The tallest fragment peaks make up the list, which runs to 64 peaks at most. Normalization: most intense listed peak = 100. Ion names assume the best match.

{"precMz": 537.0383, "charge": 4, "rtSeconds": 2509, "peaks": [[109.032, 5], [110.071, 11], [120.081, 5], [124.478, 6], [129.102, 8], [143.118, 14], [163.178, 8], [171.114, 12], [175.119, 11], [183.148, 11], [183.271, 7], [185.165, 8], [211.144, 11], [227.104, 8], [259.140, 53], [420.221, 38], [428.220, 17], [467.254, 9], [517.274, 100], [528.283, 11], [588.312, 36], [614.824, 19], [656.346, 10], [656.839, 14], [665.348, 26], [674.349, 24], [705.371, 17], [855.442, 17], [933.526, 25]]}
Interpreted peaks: 175.119 = y1 | 420.221 = y4 | 517.274 = y5 | 259.140 = y5++ | 588.312 = y6 | 171.114 = b2 | 933.526 = b9 | 467.254 = b9++ | 674.349 = b13++ | 705.371 = b7-H2O | 614.824 = b12-H2O++ | 665.348 = b13-H2O++ | 143.118 = a2 | 183.148 = internal PL-CO | 211.144 = internal PL | 227.104 = internal PE | 110.071 = imm. H
Putative peptide: GLETGKHPLPESTPLAPSGTR
Assignment confidence: fairly confident, 90%
Runners-up: n/a
Elemental formula: C93H153N27O31
Calculated monoisotopic mass: 2144.1226 Da
Bonds covered: 7 of 20
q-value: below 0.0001
Source protein: Phosphofructokinase domain-containing protein (TGME49_281400, S8F3K1)
Organism: Toxoplasma gondii
Order not fixed by the main ion series: G1-L2, E3-L9, P10-T13, P14-L15, S18-T20

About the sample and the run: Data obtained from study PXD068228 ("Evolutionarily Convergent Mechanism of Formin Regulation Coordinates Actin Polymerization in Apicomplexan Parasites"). Sample from Toxoplasma gondii ME49. Sample details: strain: ME49; extract: in-gel tryptic digest. Proteins were proteolysed with trypsin. Recorded on Orbitrap Eclipse.